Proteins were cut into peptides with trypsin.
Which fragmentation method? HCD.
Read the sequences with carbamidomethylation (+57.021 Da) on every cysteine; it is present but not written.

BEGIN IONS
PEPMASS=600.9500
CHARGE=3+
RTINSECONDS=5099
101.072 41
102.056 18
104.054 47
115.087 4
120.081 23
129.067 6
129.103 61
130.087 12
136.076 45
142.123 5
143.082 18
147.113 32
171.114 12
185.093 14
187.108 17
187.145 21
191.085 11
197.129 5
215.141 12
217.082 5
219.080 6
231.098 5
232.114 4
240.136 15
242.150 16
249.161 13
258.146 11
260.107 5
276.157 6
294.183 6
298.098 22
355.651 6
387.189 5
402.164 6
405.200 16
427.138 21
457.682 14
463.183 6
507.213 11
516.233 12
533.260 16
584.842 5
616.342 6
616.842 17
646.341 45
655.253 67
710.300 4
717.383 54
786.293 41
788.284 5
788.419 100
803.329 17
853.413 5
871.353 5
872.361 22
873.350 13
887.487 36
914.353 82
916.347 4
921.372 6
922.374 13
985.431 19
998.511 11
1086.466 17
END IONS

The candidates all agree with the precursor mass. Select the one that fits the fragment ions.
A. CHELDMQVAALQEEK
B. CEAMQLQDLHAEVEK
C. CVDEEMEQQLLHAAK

Candidate A, CHELDMQVAALQEEK.

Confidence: 99%
Ions assigned: {"788.42": "y7", "914.35": "b7", "655.25": "b5", "129.10": "y1-H2O", "717.38": "y6", "104.05": "Imm-M", "646.34": "y5", "786.29": "b6", "101.07": "Imm-Q", "887.49": "y8", "147.11": "y1", "298.10": "b2", "427.14": "b3", "143.08": "internal AA", "102.06": "Imm-E", "242.15": "internal LQ", "533.26": "y4", "405.20": "y3", "457.68": "b7++", "516.23": "y4-NH3", "130.09": "y1-NH3", "171.11": "internal VA", "258.15": "y2-H2O", "998.51": "y9-NH3", "507.21": "b8++", "276.16": "y2", "260.11": "internal MQ", "387.19": "y3-H2O", "232.11": "internal MQ-CO", "115.09": "internal AA-CO"}